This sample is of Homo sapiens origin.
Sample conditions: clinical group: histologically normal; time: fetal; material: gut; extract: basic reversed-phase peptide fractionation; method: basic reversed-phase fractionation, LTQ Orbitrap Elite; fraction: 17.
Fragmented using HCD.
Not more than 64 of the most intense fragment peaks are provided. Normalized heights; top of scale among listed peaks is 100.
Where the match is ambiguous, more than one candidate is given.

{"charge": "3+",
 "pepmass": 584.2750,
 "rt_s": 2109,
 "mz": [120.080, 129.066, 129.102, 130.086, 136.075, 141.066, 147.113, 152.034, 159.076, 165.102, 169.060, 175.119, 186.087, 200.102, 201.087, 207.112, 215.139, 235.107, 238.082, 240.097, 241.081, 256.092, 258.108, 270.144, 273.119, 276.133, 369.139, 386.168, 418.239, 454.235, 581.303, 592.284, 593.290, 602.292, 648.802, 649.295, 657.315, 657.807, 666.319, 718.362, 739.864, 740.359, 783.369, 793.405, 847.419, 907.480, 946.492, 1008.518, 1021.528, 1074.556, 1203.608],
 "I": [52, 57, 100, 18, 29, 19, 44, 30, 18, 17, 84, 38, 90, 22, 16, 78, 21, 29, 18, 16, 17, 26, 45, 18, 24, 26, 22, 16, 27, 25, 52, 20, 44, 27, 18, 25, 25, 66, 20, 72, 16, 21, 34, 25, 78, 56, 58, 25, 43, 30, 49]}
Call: GQSFQEQVEHYRDK
Match confidence: 99%
Modifications: none
Calculated monoisotopic mass: 1749.8071 Da
Error: -2.2 ppm
Matched intensity: 57%
Species: Homo sapiens
Measured neutral mass: 1749.803 Da
Residues the ladder does not order: G1-Q2, E6-E9, R12-D13
Assigned peaks: 120.080: immonium F, 129.102: y(1)-H2O, 130.086: y(1)-NH3, 136.075: immonium Y, 147.113: y(1), 169.060: b(2)-NH3, 186.087: b(2), 207.112: SF-CO internal, 235.107: SF internal, 240.097: QE-H2O internal, 256.092: b(3)-NH3, 258.108: QE internal, 273.119: b(3), 276.133: FQ internal, 386.168: QEQ internal, 418.239: y(3), 581.303: y(4), 593.290: y(9)-H2O++, 602.292: y(9)++, 657.315: y(10)-H2O++, 657.807: y(10)-NH3++, 666.319: y(10)++, 718.362: y(5), 783.369: y(12)++